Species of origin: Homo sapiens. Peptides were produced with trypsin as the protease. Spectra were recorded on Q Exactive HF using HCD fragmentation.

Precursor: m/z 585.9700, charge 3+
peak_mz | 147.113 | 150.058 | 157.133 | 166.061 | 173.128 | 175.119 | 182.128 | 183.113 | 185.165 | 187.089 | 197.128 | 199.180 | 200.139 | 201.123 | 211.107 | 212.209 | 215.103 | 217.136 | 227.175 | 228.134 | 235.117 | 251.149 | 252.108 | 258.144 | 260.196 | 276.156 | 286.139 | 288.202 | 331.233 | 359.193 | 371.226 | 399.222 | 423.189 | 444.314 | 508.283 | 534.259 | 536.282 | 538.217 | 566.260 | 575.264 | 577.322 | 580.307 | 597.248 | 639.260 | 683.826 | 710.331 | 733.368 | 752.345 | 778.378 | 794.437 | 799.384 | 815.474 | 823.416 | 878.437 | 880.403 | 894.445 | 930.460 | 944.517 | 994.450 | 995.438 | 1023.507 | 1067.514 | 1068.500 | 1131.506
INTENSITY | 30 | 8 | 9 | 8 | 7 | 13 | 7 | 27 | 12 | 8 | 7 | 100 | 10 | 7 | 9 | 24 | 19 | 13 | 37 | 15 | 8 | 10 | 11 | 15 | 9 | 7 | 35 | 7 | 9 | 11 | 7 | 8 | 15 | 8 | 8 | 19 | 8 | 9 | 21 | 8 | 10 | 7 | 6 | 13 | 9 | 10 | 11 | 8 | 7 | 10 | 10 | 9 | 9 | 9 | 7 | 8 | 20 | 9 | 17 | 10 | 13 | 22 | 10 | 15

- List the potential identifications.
  LLVDAIHNQLTDM[+15.9949]EK 0.99

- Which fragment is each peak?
  * 147.113 = y1
* 199.180 = a2
* 227.175 = b2
* 258.144 = y2-H2O
* 276.156 = y2
* 286.139 = int. VDA
* 359.193 = y3-CH4SO
* 399.222 = int. LVDA
* 423.189 = y3
* 534.259 = y9-CH4SO 2+
* 538.217 = y4
* 566.260 = y9 2+
* 575.264 = y5-CH4SO
* 639.260 = y5
* 752.345 = y6
* 880.403 = y7
* 994.450 = y8
* 1067.514 = y9-CH4SO
* 1131.506 = y9

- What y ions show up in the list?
  y1, y2, y3, y4, y5, y6, y7, y8 and y9.